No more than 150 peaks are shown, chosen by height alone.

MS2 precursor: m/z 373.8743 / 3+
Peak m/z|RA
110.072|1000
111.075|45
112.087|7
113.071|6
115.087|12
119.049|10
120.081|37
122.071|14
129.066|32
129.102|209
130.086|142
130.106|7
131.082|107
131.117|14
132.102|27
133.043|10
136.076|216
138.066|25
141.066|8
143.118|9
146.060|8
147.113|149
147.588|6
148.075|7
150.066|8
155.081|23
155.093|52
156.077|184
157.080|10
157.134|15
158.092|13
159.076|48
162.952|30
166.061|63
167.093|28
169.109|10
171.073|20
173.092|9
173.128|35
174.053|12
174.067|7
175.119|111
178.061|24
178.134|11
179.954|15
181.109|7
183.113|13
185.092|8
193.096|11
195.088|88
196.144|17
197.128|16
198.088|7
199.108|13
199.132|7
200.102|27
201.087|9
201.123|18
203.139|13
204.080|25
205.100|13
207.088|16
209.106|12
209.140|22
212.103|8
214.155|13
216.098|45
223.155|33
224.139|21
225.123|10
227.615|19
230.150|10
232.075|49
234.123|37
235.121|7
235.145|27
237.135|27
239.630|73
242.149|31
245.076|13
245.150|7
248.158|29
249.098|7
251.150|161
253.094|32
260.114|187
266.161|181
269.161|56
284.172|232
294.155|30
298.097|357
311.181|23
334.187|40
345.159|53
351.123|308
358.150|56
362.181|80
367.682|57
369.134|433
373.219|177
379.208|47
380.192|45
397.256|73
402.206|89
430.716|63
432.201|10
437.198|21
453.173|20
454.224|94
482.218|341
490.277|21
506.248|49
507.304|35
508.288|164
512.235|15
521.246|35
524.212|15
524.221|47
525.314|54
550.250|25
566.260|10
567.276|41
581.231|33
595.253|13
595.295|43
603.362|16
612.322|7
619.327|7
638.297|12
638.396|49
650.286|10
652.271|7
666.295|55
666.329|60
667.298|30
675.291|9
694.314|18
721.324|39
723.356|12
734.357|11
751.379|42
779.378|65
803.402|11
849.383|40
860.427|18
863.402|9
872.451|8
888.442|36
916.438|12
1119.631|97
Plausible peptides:
1. HC[Carbamidomethyl]ALLQIHK	near certain
Mods: carbamidomethylation on C2 | Formula: C49H82N16O12S | Precursor mass error: -0.7 ppm | Bonds covered: 7 of 8
Fragment annotation: [(147.113, "y1+"), (284.172, "y2+"), (397.256, "y3+"), (199.132, "y3++"), (525.314, "y4+"), (638.396, "y5+"), (298.097, "b2+"), (369.134, "b3+"), (482.218, "b4+"), (595.295, "b5+"), (723.356, "b6+"), (362.181, "b6++"), (129.102, "y1-H2O+"), (130.086, "y1-NH3+"), (266.161, "y2-H2O+"), (507.304, "y4-H2O+"), (508.288, "y4-NH3+"), (351.123, "b3-H2O+"), (454.224, "a4+"), (204.080, "int(C[Carbamidomethyl]A-CO)"), (214.155, "int(LQ-CO)"), (223.155, "int(IH-CO)"), (232.075, "int(C[Carbamidomethyl]A)"), (242.149, "int(LQ)"), (251.150, "int(IH)"), (345.159, "int(C[Carbamidomethyl]AL)"), (379.208, "int(QIH)"), (110.072, "Imm-H"), (133.043, "Imm-C(cam)"), (111.075, "Imm-H 13C"), (130.106, "y1-H2O+ 13C")]

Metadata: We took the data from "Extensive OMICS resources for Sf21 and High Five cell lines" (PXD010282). Species in the dataset: Spodoptera frugiperda and Trichoplusia ni. Sample details: strain: Sf21; material: cells; extract: tryptic peptides, high pH reversed-phase prefractionated; method: MaxQuant Andromeda peak list, HCD FTMS. Enzymatic digestion was performed using trypsin. The peak lists were processed by MaxQuant, which moves fragments of known charge to their 1+ m/z.